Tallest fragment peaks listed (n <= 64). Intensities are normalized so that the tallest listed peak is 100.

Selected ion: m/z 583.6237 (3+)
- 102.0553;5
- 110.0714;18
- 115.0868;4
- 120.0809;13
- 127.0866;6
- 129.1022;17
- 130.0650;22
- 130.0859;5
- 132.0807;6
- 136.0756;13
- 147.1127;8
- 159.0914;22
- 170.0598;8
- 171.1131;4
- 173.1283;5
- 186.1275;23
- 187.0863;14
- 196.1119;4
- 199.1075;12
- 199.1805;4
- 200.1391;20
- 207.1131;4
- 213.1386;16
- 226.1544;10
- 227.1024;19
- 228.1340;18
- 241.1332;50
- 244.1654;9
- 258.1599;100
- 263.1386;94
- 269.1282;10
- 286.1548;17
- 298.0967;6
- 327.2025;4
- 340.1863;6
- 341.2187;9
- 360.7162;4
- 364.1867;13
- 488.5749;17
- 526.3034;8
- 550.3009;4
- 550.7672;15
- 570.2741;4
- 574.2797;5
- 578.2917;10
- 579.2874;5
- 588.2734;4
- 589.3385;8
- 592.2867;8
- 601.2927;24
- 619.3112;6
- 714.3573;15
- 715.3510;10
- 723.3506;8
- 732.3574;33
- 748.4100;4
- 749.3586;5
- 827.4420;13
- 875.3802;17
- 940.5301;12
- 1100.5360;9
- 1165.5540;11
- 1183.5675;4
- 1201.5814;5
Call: WVPEITHHC(cam)PKTPF (prob. 0.90)
Chemical formula: C82H117N21O20S
Calculated monoisotopic mass: 1747.8504 Da
Precursor error: -0.7 ppm
Backbone bonds with an ion: 6 of 13
From protein: Cell division control protein 42 homolog (CDC42, P60953)
Position in protein: 97-110
Taxon: Homo sapiens
Neutral mass: 1747.849 Da
Specificity: one end was not made by the enzyme
Order not shown by the fragments: W1-V2, P3-E4, I5-H8, P10-K11, P13-F14
Ions assigned: a2 (258.1599); y2 (263.1386); y12^2 (732.3574); imm W (159.0914); imm H (110.0714); y12^3 (488.5749); b2 (286.1548); y3 (364.1867); imm F (120.0809); PEITHH internal (715.3510); PEITH internal (578.2917); y5 (589.3385); y12-18^2 (723.3506); y10^2 (619.3112); PEI internal (340.1863); imm E (102.0553); y6 (749.3586); PKT internal (327.2025)

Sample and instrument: The sample was prepared from Homo sapiens. Digestion protease: trypsin. Note that fragmentation was by HCD.